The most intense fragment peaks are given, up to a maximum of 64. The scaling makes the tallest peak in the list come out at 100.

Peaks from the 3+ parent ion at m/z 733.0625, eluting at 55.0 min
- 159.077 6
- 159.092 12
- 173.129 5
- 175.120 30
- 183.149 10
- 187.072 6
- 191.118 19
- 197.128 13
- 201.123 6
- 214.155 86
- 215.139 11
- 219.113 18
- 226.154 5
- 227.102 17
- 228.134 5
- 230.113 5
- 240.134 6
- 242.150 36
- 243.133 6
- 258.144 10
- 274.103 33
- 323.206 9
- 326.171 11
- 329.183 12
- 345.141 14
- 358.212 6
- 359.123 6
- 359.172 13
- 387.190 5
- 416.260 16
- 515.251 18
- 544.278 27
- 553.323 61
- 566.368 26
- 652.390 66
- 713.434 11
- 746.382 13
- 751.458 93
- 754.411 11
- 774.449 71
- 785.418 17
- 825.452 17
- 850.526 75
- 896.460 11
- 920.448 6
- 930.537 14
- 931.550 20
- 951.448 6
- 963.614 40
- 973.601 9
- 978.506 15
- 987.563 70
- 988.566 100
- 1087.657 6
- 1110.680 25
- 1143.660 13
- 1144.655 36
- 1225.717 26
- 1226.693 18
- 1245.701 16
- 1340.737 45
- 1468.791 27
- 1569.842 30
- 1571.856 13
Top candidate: (cam)-LASGEITQDDFLVVVHQIR
Est. probability: 65%
Observed mass: 2196.166 Da
Labelled peaks:
internal AS 159.077
y1 175.120
internal GE 187.072
internal IT-18 197.128
a2 214.155
internal IT 215.139
internal TQ 230.113
b2 242.150
internal EI 243.133
internal SGE 274.103
b3 329.183
internal TQD 345.141
internal QDD 359.123
internal SGEI 387.190
y3 416.260
b5 515.251
y4 553.323
y5 652.390
y6 751.458
y13^2+ 785.418
y7 850.526
y8 963.614
y17^2+ 978.506
y9 1110.680
y10 1225.717
y11 1340.737
y12 1468.791
y13 1569.842

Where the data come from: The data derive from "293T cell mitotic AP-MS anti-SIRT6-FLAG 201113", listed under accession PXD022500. The analysed material came from Homo sapiens. Sample conditions: strain: HEK293T; material: cells; treatment: paclitaxel (mitotic arrest); time: mitosis; medium: DMEM with 10% fetal bovine serum; extract: anti-FLAG immunoprecipitation, in-gel digest. Proteins were proteolysed with trypsin. Instrument: Q Exactive HF (fragmentation by HCD).